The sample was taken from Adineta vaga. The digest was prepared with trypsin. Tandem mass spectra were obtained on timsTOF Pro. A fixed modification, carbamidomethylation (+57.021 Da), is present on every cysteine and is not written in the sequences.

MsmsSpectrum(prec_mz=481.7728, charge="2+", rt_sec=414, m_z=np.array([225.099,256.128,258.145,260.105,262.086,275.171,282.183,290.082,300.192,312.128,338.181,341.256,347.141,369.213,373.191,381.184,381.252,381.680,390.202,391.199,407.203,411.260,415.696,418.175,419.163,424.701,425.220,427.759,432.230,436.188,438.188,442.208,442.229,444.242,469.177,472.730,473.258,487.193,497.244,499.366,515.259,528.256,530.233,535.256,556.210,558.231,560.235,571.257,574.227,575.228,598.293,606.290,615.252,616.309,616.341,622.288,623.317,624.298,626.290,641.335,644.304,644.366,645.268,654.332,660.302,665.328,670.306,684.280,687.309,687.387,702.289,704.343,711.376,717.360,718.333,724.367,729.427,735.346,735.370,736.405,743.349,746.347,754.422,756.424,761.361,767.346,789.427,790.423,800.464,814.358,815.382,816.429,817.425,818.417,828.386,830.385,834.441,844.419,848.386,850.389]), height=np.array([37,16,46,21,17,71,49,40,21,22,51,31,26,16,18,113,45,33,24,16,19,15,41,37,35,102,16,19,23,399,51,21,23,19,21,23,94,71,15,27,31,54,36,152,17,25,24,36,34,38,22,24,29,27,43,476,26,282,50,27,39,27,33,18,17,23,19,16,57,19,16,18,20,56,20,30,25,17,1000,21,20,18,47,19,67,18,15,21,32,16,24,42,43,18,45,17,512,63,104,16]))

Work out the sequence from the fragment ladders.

The precursor ion (m/z 481.7728, charge 2+) has a neutral mass of 961.531 Da.

y series read C-terminus first; origin at water plus a proton (19.018):
y 436.188: +417.170 = a gap, not read here
y 535.256: +99.068 = V
y 622.288: +87.032 = S
y 735.370: +113.082 = L/I
y 834.441: +99.071 = V
From the last y ion to the whole peptide (MH+): 128.10 = K

Reading the b ions from the N-terminus, with a proton (1.007) as the start:
b 341.256: +340.249 = a gap, not read here
b 687.387: +346.131 = a gap, not read here
b 816.429: +129.042 = E
MH+ minus water minus the last b ion: 128.10 = K

Between the cleavages of b 687.387 and y 436.188, by the precursor mass: 160.03 = C(+57.02)

Match = KVLSVCEK, mass (calc.) = 961.527 Da. Caveat: nothing in these steps tells L from I.

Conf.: firm
Marked peaks: y6+ 735.370, y7+ 834.441, y5+ 622.288, y3+ 436.188, y4+ 535.256, p-NH3++ 473.258, y6-H2O+ 717.360, internal VLS-H2O 282.183, y2-H2O+ 258.145, b7+ 13C 817.425, b7+ 816.429, internal CE 290.082, y3-H2O+ 418.175, y3-NH3+ 419.163, b3+ 341.256, internal SVC 347.141, internal VLS 300.192, internal VC 260.105, b6+ 687.387, internal CE-CO 262.086, b4-NH3+ 411.260